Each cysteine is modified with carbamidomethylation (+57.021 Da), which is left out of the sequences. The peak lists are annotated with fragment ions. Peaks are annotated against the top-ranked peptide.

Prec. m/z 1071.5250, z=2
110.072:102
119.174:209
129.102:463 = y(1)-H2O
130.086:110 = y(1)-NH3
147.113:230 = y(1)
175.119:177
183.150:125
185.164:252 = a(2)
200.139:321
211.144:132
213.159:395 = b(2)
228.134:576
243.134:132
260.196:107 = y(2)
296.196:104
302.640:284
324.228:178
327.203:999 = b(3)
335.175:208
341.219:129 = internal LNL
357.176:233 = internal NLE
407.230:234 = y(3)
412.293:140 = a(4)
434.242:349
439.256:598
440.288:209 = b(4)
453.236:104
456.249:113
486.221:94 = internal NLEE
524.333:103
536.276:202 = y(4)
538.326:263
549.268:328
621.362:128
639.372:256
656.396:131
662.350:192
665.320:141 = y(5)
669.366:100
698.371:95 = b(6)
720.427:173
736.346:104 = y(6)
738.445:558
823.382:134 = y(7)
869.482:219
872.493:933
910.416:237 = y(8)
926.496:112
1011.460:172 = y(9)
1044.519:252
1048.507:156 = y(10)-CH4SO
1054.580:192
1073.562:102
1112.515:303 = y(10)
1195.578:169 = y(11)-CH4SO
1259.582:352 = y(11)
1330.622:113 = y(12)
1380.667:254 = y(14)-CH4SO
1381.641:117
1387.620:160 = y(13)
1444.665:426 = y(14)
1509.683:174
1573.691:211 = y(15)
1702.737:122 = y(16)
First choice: VLNLEEGGAFTTSSAEEM[Oxidation]LK (99%)
Modifications: oxidation on M18; Monoisotopic mass: 2141.0198 Da; Intensity explained: 46%; Backbone bonds with an ion: 18 of 19; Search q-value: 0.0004; Species: Brachypodium distachyon; Neutral mass: 2141.035 Da

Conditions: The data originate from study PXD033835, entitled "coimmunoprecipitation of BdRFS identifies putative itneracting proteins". Sample origin: Brachypodium distachyon. Recorded for this sample: material: leaf; health: healthy; extract: co-immunoprecipitation eluate, in-gel trypsin digest. The digesting enzyme was trypsin. Instrument used: Q Exactive HF. Fragmentation used: HCD.